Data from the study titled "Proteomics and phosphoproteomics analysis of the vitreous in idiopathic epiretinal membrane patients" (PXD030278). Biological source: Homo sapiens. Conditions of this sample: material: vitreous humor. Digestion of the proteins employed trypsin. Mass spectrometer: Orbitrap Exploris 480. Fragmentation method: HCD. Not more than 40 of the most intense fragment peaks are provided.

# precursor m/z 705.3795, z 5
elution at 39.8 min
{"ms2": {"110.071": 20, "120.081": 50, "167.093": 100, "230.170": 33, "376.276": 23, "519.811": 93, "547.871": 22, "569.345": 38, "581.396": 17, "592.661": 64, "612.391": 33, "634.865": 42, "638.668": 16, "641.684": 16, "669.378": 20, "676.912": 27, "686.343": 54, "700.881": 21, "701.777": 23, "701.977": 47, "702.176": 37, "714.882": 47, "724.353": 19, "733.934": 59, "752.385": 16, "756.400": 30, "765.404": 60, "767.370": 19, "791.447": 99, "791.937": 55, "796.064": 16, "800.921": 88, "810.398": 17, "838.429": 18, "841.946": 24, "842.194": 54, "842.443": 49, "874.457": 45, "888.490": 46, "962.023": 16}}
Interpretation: (+229.16)-LVRPEVDVMC(+57.02)TAFH(+57.02)DNEETFLK(+229.16)K(+229.16)
Probability: 0.80
Alternative assignments: (+229.16)-LVRPEVDVMC(+57.02)TAFHD(+57.02)NEETFLK(+229.16)K(+229.16) (prob. 0.05)
Too few site-determining ions to place the modification firmly.
Protein match: Albumin (ALB, P02768)
Species: Homo sapiens
Neutral mass: 3521.861 Da
Fragment ions, assuming the first:
110.071	Imm-H
120.081	Imm-F
230.170	cleaved tag
376.276	y1
519.811	b7^2+
547.871	y5^2+
569.345	b8^2+
581.396	b3-NH3
592.661	y10^3+
612.391	y6^2+
634.865	b9^2+
641.684	y11^3+
676.912	y7^2+
686.343	b15^3+
701.777	precursor-H2O^5+
701.977	precursor-NH3^5+
702.176	precursor-NH3^5+ 13C
714.882	b10^2+
724.353	b16^3+
733.934	y8^2+
752.385	y14^3+
756.400	b11-H2O^2+
765.404	b11^2+
767.370	b17^3+
791.447	y9^2+
796.064	y15^3+
800.921	b12^2+
874.457	b13^2+
888.490	y10^2+
962.023	y11^2+